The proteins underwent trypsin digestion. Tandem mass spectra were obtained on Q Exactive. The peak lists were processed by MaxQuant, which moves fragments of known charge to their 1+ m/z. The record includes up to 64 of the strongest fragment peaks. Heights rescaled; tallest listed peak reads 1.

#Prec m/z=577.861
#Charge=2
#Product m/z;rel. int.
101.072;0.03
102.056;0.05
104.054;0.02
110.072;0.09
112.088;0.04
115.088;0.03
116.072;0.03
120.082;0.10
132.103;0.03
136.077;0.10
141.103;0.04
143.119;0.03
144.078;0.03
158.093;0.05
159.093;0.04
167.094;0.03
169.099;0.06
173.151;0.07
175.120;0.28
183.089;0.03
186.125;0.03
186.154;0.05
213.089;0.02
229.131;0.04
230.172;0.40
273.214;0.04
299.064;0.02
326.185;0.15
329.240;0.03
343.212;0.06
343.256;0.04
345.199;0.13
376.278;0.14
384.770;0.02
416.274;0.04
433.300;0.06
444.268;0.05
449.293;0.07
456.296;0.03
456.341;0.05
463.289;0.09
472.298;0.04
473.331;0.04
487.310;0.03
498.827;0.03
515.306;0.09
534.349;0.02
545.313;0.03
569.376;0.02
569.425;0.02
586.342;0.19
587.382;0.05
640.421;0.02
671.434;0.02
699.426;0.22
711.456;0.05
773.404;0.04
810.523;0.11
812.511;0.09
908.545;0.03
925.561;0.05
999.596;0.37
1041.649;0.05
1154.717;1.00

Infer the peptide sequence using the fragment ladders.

With a charge of 2+, the precursor at m/z 577.861 amounts to 1153.707 Da as a neutral molecule.

From a start of water plus a proton (19.018), the y ions read from the C-terminal end:
y1 175.120: +156.102 = R
y3 343.212: +168.092 = a gap (could be A + P, in either order)
y4 456.296: +113.084 = L/I
y5 569.376: +113.080 = L/I
y6 640.421: +71.045 = A
y7 711.456: +71.035 = A
y8 810.523: +99.067 = V
Mass difference, last y ion to MH+: 344.19 = D with the terminal +229.16

With a proton (1.007) as the starting point, the b ladder from the N-terminus reads:
b1 345.199: +344.192 = D with the terminal +229.16
b2 444.268: +99.069 = V
b3 515.306: +71.038 = A
b4 586.342: +71.036 = A
b5 699.426: +113.084 = L/I
b6 812.511: +113.085 = L/I
Spacing between the final b ion and MH+ minus water: 324.19 = a stretch of undetermined residues

From these steps alone: (tmt)-DVAALL[gap 168.092]R. Each L may be isoleucine.

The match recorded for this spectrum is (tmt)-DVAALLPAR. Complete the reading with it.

PA weighs 168.090, for the gap of 168.092.
The peptide's calculated mass is 1153.702 Da.

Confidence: 99%
Ions assigned: 175.120 y1 | 343.212 y3 | 456.296 y4 | 569.376 y5 | 640.421 y6 | 711.456 y7 | 810.523 y8 | 345.199 b1 | 444.268 b2 | 515.306 b3 | 586.342 b4 | 699.426 b5 | 812.511 b6 | 158.093 y1-NH3 | 229.131 y2-NH3 | 326.185 y3-NH3 | 416.274 a2 | 487.310 a3 | 671.434 a5 | 1154.717 p | 112.088 R-NH3 immonium | 230.172 cleaved tag